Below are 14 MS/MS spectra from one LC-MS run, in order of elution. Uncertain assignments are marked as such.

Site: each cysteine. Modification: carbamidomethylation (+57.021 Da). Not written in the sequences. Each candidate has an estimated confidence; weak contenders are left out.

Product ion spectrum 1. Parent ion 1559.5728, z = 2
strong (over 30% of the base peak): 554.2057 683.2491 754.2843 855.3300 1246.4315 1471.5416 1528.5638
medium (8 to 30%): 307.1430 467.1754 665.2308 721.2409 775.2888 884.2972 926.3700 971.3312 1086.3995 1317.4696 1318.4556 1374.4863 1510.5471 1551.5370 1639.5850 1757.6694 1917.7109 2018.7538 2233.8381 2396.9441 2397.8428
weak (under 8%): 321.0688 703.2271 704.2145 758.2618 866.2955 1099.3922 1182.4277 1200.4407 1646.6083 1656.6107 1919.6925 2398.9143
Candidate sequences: {"GCGCTGQYSQTCTQGPGACCATAESCCK isolated at M+1": "99%"}
Calculated monoisotopic mass: 3116.1279 Da
Backbone bonds with an ion: 20 of 27
Protein: Uncharacterized protein (NEMVEDRAFT_v1g243369, A7S7F4)
Protein's organism: Nematostella vectensis
Fragment ions:
- y14, 1528.56
- y13, 1471.54
- y4, 554.21
- y6, 754.28
- y7, 855.33
- y5, 683.25
- y10, 1246.43
- y2, 307.14
- y9, 1086.40
- y3, 467.18
- y18, 2018.75
- y8, 926.37
- y20, 2233.84
- y16, 1757.67
- y17, 1917.71
- y15-NH3, 1639.59
- b8, 884.30
- y11, 1317.47
- y12, 1374.49
- b7, 721.24
- y14-H2O, 1510.55
- b9, 971.33
- b7-H2O, 703.23
- b11, 1200.44
- b8-H2O, 866.30
- b15, 1646.61
- y15, 1656.61
- internal-CC, 321.07
- b10, 1099.39
- b7-NH3, 704.21
- b11-H2O, 1182.43

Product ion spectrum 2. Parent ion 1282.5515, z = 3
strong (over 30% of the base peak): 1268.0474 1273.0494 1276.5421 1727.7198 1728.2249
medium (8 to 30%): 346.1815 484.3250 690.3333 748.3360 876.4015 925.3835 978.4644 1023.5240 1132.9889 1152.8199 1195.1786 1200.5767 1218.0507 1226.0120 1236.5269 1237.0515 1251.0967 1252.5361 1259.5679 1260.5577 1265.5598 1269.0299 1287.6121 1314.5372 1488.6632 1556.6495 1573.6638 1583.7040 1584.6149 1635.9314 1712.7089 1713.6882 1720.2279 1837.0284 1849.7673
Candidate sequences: {"CTKPCSGEALLHEN(deam)AYYHENCLCCSVCGQGLR isolated at M+1": "35%", "CTKPCSGEALLHENAYYHENCLCCSVCGQGLR isolated at M+2": "20%"}
The extra dalton could be deamidation or an isotope peak.
Fragment ions (best match):
- y29^2, 1728.22
- prec-NH3^3, 1276.54
- y21^2, 1314.54
- y30^3, 1195.18
- y15, 1849.77
- y15^2, 925.38
- y14, 1712.71
- y6, 690.33

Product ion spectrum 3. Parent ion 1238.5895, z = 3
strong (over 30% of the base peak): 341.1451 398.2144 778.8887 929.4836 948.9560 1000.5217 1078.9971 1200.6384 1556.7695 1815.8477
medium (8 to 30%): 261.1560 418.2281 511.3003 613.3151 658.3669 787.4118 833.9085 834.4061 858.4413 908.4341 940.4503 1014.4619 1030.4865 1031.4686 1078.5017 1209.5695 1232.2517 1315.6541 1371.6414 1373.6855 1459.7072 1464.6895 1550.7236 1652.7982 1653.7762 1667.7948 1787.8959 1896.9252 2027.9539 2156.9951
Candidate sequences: {"LLEQETAWTHGKEEYPDQPSGDSLAAAEFLHNK isolated at M+2": "90%", "LLEQETAWTHGKEEYPDQ(deam)PSGDSLAAAEFLHNK isolated at M+1": "5%"}
The extra dalton could be deamidation or an isotope peak.
Calculated monoisotopic mass: 3710.7489 Da
Backbone bonds with an ion: 17 of 32
Protein: Alpha-N-acetylglucosaminidase (NEMVEDRAFT_v1g89359, A7RQ06)
Protein's organism: Nematostella vectensis
Fragment ions (best match):
- y15, 1556.77
- b15, 1815.85
- y18^2, 948.96
- b18^2 iso1, 1079.00
- y3, 398.21
- y11, 1200.64
- y9, 1000.52
- y15^2, 778.89
- y8, 929.48
- internal-PDQ, 341.15
- y2, 261.16
- y16-NH3^2, 834.41
- y5, 658.37
- b17^2, 1014.46
- y7, 858.44
- y16-NH3, 1667.79
- b18^2, 1078.50
- y18, 1896.93
- prec-NH3^3, 1232.25
- y4, 511.30
- y6, 787.41
- b15^2, 908.43
- y14, 1459.71
- b14, 1652.80
- y16-H2O^2, 833.91
- b17, 2027.95
- y19^2, 1030.49
- b5, 613.32
- y18-NH3^2, 940.45
- b10, 1209.57
- y12, 1315.65

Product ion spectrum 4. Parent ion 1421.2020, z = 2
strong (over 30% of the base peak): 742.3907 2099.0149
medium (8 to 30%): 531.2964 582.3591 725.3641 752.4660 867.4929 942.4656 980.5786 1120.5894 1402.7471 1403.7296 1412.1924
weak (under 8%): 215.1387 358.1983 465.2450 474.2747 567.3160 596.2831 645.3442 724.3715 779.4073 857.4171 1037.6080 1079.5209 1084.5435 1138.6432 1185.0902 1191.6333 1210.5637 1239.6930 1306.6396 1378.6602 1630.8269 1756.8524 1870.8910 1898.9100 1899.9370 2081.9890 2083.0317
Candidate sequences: {"LDKDGLHYHMTFQGINLDPNGPVMK isolated at M+1": "99%"}
Calculated monoisotopic mass: 2839.3786 Da
Backbone bonds with an ion: 13 of 24
Protein: Uncharacterized protein (NEMVEDRAFT_v1g205348, A7S1H5)
Protein's organism: Nematostella vectensis
Fragment ions:
- y7, 742.39
- b18, 2099.01
- y7-NH3, 725.36
- y5, 531.30
- prec-NH3^2, 1412.19
- b8, 942.47
- y4, 474.27
- b16, 1870.89
- y10, 1084.54
- y23^2, 1306.64
- y21^2, 1185.09
- y8, 857.42
- b7, 779.41
- b9, 1079.52
- b10, 1210.56
- b18-NH3, 2081.99
- b15, 1756.85
- internal-PNGPVM, 596.28
- internal-PNGPV, 465.25
- y15, 1630.83
- y17, 1898.91
- y6, 645.34

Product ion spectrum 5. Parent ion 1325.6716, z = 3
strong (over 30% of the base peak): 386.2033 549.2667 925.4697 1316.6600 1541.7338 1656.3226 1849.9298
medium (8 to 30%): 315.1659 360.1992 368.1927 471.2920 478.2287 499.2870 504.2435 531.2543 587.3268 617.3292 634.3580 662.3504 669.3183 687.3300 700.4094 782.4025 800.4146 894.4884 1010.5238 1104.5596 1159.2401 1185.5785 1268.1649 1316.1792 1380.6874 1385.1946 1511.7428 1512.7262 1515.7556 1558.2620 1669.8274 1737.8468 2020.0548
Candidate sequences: {"AISGGLYPVSCVLADDQVMLTIKPGEHGSTYGGNPLGAK isolated at M+2": "60%"}
Fragment ions:
- y32^2, 1656.32
- y16, 1541.73
- b5, 386.20
- b7, 662.35
- b6, 499.29
- a7, 634.36
- y30^2, 1558.26
- a6, 471.29
- b5-H2O, 368.19
- y27^2, 1385.19
- y33^2, 1737.85
- internal-ISGG, 315.17
- y17, 1669.83

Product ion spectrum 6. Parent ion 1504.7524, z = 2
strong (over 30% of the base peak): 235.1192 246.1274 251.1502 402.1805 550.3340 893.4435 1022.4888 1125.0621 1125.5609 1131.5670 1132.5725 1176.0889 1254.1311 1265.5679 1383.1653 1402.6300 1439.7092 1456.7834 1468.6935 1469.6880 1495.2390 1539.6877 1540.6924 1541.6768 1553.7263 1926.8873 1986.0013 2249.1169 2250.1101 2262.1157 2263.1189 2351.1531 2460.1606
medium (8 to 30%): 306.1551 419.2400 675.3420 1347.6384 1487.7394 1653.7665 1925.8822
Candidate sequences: {"CIQVGVTPIISWIHHQDEAFATEQAR isolated at M+2": "90%"}
Calculated monoisotopic mass: 3005.4818 Da
Backbone bonds with an ion: 9 of 25
Fragment ions:
- prec-NH3^2, 1495.24
- y19 iso1, 2250.11
- y13 iso1, 1540.69
- y19^2 iso1, 1125.56
- b3, 402.18
- y9, 1022.49
- y16 iso1, 1926.89
- y13, 1539.69
- y12, 1402.63
- y11, 1265.57
- y19, 2249.12
- y19^2, 1125.06
- y8, 893.44
- a2, 246.13
- y6, 675.34
- y16, 1925.88

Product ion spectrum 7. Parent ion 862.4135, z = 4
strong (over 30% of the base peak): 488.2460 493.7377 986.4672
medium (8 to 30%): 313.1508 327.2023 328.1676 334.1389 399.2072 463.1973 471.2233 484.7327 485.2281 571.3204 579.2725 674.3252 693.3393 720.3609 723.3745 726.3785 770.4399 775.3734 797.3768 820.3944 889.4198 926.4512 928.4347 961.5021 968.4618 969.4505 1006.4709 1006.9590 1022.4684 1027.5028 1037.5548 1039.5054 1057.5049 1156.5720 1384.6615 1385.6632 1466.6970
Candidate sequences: {"EGFFLGPDASPDDKDLQAGVPMVAPNTWPSER isolated at M+3": "90%"}
Calculated monoisotopic mass: 3442.6140 Da
Backbone bonds with an ion: 9 of 31
Protein: Fe2OG dioxygenase domain-containing protein (NEMVEDRAFT_v1g238327, A7RHL8)
Protein's organism: Nematostella vectensis
Fragment ions:
- y8, 986.47
- y4, 488.25
- y8^2, 493.74
- y9, 1057.50
- y5, 674.33
- internal-VPM, 328.17
- y6, 775.37
- y8-NH3^2, 485.23
- b27^2, 1385.66
- y12, 1384.66
- internal-PMVA, 399.21
- b3, 334.14
- y8-NH3, 969.45
- y8-H2O, 968.46
- y7, 889.42
- y13-NH3, 1466.70
- internal-PNT, 313.15
- b4-H2O, 463.20
- y8-H2O^2, 484.73
- y10, 1156.57
- y4-NH3, 471.22

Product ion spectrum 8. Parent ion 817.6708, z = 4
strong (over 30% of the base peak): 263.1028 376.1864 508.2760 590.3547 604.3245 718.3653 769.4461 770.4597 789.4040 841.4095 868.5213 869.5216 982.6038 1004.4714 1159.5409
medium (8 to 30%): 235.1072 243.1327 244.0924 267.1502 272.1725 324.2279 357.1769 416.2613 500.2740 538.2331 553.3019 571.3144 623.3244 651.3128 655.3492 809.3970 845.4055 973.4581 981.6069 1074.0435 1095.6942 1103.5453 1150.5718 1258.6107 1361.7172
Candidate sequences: {"TLGEGIPLGLSYDGFELKNEETLANGMIQR isolated at M+2": "55%"}
Fragment ions:
- y6, 718.37
- y7, 789.40
- y5, 604.32
- b6, 571.31
- b6-H2O, 553.30
- y3, 416.26

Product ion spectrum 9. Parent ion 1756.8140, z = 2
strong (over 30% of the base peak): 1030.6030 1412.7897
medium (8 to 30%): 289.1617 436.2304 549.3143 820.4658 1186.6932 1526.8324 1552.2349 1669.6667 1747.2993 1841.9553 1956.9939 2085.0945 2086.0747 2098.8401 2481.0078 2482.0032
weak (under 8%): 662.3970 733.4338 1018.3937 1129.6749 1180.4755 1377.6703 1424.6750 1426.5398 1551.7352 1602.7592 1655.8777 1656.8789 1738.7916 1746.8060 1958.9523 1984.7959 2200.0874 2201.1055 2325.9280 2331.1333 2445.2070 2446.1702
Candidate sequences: {"FCTPSANCEIMDKDWENPEGVPISAILFGGR isolated at M+2": "99%"}
Calculated monoisotopic mass: 3509.6054 Da
Backbone bonds with an ion: 18 of 30
Protein: phosphoenolpyruvate carboxykinase (GTP) (NEMVEDRAFT_v1g103590, A7S418)
Protein's organism: Nematostella vectensis
Fragment ions:
- y10, 1030.60
- y14, 1412.79
- y12, 1186.69
- y15, 1526.83
- y17, 1841.96
- y28^2 iso1, 1552.23
- prec-NH3^2, 1747.30
- y5, 549.31
- b21 iso1, 2482.00
- y8, 820.47
- y3, 289.16
- y4, 436.23
- b14, 1669.67
- y19, 2085.09
- b17, 2098.84
- y18, 1956.99
- b21, 2481.01
- y20 iso1, 2201.11
- y16 iso1, 1656.88
- b12, 1426.54
- y6, 662.40
- y16, 1655.88
- y28^2, 1551.74
- b16, 1984.80
- y21, 2331.13
- y7, 733.43
- y11, 1129.67
- y20, 2200.09
- b10, 1180.48
- prec-H2O^2, 1746.81

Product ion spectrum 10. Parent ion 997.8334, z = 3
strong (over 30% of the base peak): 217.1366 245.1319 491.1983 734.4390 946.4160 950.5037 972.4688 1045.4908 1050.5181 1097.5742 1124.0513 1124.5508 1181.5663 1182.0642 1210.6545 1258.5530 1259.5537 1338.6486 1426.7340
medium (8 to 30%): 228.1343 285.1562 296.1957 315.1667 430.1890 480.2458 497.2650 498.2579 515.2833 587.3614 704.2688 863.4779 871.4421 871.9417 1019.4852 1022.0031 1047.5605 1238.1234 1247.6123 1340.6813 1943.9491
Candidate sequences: {"LSISNLDFGVSDSDISELFSEFGQVKR isolated at M+2": "99%"}
Calculated monoisotopic mass: 2988.4716 Da
Backbone bonds with an ion: 15 of 26
Protein: RRM domain-containing protein (NEMVEDRAFT_v1g126384, A7SPU8)
Protein's organism: Nematostella vectensis
Fragment ions:
- y21^2 iso1, 1182.06
- y20^2 iso1, 1124.55
- y9, 1097.57
- y19^2, 1050.52
- y20^2, 1124.05
- y21^2, 1181.57
- y8, 950.50
- y10, 1210.65
- y12, 1426.73
- y17^2, 972.47
- y6, 734.44
- y24^2, 1338.65
- y5, 587.36
- y15^2 iso1, 871.94
- internal-GQV, 285.16
- b5-H2O, 497.27
- y22^2, 1238.12
- b5, 515.28
- b5-NH3, 498.26
- b3-H2O, 296.20
- y7, 863.48
- internal-NL, 228.13
- internal-ISN, 315.17
- y17, 1943.95
- y18^2, 1022.00
- y15^2, 871.44

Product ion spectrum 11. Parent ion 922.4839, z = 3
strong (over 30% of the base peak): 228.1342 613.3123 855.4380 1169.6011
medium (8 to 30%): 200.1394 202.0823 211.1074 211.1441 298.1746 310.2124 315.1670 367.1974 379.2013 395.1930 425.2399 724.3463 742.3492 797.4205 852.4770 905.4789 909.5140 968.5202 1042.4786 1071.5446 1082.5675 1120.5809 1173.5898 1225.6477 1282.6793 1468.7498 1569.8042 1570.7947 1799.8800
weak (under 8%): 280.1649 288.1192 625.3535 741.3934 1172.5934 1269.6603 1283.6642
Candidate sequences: {"INSPIVDLLTETGELSNIIEPHMTK isolated at M+1": "99%"}
Calculated monoisotopic mass: 2763.4364 Da
Backbone bonds with an ion: 15 of 24
Protein: Fibronectin type-III domain-containing protein (NEMVEDRAFT_v1g242265, A7S1W3)
Protein's organism: Nematostella vectensis
Fragment ions:
- y5, 613.31
- b2, 228.13
- y7, 855.44
- y10, 1169.60
- b3, 315.17
- y6, 742.35
- y9, 1082.57
- y13, 1468.75
- internal-NS, 202.08
- internal-PIVD, 425.24
- y11, 1282.68
- y8, 968.52
- y6-H2O, 724.35
- b2-NH3, 211.11
- y16, 1799.88
- y22^2, 1225.65
- y20^2, 1120.58
- b8, 852.48
- y14 iso1, 1570.79
- b4-NH3, 395.19
- a2, 200.14
- internal-PIV, 310.21
- internal-PI, 211.14
- y3, 379.20
- y14, 1569.80
- internal-SPI, 298.17
- internal-ETG, 288.12
- internal-SPI-H2O, 280.16

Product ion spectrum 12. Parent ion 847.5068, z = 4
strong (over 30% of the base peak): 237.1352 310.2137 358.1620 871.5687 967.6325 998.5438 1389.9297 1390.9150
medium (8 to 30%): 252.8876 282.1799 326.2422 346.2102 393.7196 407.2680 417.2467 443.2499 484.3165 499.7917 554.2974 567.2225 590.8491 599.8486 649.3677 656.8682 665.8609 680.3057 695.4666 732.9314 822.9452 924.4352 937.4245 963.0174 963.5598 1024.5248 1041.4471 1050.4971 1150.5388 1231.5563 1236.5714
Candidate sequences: {"HVPTTLHVLLSMLN(deam)SPLAAPVLIPVILELRK isolated at M+1": "75%", "HVPTTLHVLLSMLNSPLAAPVLIPVILELRK isolated at M+2": "15%"}
The extra dalton could be deamidation or an isotope peak.
Protein: Stalled ribosome sensor GCN1-like N-terminal domain-containing protein (NEMVEDRAFT_v1g20230, A7SAH2)
Protein's organism: Nematostella vectensis
Fragment ions (best match):
- y8, 967.63
- b2, 237.14
- y12, 1389.93
- internal-PVL, 310.21
- y16^2, 871.57
- b11-H2O^2, 590.85
- b9^2, 499.79
- b8^2, 443.25
- y12^2, 695.47
- b15^2, 822.95
- b11^2, 599.85
- y8^2, 484.32
- b6, 649.37
- internal-VLL, 326.24
- b7^2, 393.72
- internal-PLA, 282.18

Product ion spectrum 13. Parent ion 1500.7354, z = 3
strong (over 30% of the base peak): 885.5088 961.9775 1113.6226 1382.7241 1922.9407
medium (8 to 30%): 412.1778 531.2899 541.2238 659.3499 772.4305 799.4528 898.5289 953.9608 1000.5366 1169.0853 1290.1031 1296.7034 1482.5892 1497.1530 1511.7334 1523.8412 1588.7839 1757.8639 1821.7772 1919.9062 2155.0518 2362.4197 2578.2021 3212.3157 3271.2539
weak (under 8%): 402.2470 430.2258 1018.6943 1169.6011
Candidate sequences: {"LKSELDIVQGNVQVMSEMLTEMTPGQEEPGDLDLLQELNR isolated at M+1": "90%"}
Calculated monoisotopic mass: 4498.1917 Da
Backbone bonds with an ion: 14 of 39
Protein: TOM1-like protein 2 (NEMVEDRAFT_v1g100273, A7S0W4)
Protein's organism: Nematostella vectensis
Fragment ions:
- y12, 1382.72
- y17, 1922.94
- y17^2, 961.98
- y7, 885.51
- y9, 1113.62
- internal-PGQEE, 541.22
- b8, 898.53
- y6, 772.43
- y4, 531.29
- y5, 659.35
- y19, 2155.05
- b14, 1523.84
- b12, 1296.70
- y8, 1000.54
- b7, 799.45
- y3, 402.25

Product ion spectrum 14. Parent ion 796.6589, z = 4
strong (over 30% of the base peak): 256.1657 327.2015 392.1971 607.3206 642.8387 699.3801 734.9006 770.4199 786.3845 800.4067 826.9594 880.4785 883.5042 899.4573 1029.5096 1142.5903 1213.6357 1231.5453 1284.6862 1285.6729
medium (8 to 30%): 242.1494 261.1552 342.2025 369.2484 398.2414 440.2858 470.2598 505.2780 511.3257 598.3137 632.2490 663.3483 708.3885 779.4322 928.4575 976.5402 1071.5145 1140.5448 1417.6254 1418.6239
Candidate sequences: {"LDIQQGMLGDCWLLAAIAALTQHSALMNK isolated at M+1": "99%"}
Calculated monoisotopic mass: 3181.6086 Da
Backbone bonds with an ion: 22 of 28
Protein: Uncharacterized protein (NEMVEDRAFT_v1g243450, A7S7W7)
Protein's organism: Nematostella vectensis
Fragment ions:
- y16^2, 826.96
- y15^2, 770.42
- y14^2, 734.90
- y9, 1029.51
- y12^2, 642.84
- internal-LAA, 256.17
- y12, 1284.69
- y17^2, 883.50
- y11, 1213.64
- y13^2, 699.38
- y10, 1142.59
- y7, 800.41
- b7, 786.38
- internal-AAIA, 327.20
- b11, 1231.55
- y11^2, 607.32
- b8, 899.46
- y3, 392.20
- y6, 663.35
- y2, 261.16
- b5, 598.31
- y8, 928.46
- b12 iso1, 1418.62
- internal-LLAA, 369.25
- b4, 470.26
- b3, 342.20
- b10, 1071.51
- y18^2, 976.54
- y4, 505.28
- internal-IQ, 242.15
- b12, 1417.63

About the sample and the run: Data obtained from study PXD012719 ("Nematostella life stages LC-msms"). The sample is from Nematostella vectensis. The protease used was trypsin. Mass spectrometer Q Exactive, fragmentation HCD.